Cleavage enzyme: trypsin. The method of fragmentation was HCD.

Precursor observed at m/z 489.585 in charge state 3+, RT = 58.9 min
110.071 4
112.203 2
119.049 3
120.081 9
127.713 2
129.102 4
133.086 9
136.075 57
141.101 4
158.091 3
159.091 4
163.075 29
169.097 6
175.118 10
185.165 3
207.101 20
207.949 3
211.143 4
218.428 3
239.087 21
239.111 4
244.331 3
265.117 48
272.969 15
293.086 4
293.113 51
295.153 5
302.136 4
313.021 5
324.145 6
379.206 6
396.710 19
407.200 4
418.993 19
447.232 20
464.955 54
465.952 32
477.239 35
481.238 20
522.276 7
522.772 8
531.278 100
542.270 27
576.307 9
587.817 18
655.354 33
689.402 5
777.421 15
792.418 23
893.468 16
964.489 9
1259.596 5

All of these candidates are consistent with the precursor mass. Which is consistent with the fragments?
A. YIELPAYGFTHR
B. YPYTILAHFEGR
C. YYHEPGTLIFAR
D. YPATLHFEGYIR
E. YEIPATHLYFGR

E (YEIPATHLYFGR).

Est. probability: 0.99
Fragment assignments: 531.278 (y9²⁺); 136.075 (immonium Y); 293.113 (b2); 265.117 (a2); 655.354 (y5); 542.270 (y4); 792.418 (y6); 447.232 (y7²⁺); 396.710 (y6²⁺); 587.817 (y10²⁺); 893.468 (y7); 175.118 (y1); 964.489 (y8); 120.081 (immonium F); 522.772 (y9-NH3²⁺); 522.276 (y9-H2O²⁺); 379.206 (y3); 169.097 (internal PA); 407.200 (internal PATH); 141.101 (internal PA-CO); 211.143 (internal IP); 110.071 (immonium H); 239.111 (internal TH); 158.091 (y1-NH3)